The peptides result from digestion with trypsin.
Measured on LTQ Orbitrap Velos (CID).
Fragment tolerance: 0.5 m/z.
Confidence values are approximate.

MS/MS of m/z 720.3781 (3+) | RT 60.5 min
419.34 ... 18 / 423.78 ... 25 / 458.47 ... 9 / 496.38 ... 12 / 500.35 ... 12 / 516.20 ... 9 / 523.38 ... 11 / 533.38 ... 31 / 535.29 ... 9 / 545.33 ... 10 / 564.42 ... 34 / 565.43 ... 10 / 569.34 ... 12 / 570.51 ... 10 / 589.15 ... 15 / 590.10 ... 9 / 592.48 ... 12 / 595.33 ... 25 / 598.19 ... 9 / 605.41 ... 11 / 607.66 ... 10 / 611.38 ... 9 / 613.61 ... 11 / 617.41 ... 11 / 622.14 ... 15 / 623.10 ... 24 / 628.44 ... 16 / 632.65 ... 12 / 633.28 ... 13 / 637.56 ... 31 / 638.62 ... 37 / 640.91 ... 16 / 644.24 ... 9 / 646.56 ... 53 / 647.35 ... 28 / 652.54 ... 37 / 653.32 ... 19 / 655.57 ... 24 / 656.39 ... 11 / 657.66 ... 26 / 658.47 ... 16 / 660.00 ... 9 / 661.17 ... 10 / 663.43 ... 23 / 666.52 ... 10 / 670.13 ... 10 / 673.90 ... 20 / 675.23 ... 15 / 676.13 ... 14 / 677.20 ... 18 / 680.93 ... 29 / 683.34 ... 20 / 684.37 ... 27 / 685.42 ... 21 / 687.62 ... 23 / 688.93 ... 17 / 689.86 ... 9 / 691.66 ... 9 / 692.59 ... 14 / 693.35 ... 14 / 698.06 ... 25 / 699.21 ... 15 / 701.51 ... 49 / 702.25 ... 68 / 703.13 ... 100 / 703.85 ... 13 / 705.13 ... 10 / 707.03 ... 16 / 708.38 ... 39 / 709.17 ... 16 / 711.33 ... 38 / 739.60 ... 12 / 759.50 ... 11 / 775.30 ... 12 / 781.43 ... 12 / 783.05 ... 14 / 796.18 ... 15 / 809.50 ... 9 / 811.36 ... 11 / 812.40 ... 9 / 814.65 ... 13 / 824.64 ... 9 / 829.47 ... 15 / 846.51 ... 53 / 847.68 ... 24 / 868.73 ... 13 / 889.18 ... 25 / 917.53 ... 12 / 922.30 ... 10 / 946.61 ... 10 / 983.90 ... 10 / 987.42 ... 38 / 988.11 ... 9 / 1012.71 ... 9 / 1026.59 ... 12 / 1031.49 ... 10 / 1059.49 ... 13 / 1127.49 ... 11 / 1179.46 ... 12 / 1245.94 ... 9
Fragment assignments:
- 419.34: y4+
- 533.38: y5+
- 569.34: b6+
- 646.56: y6+
- 657.66: b13++
- 759.50: y7+
- 796.18: y15++
- 811.36: b8+
- 846.51: y8+
- 847.68: y8+ M+1
- 889.18: y17++
- 987.42: y19++
- 1059.49: y10+
Peptide call: VSPVDAELTTSNVSLLNSQGK
Estimated probability: 99%
Monoisotopic mass: 2158.1117 Da
Matched intensity: 18%
Backbone bonds with an ion: 10 of 20
Precursor neutral mass: 2158.112 Da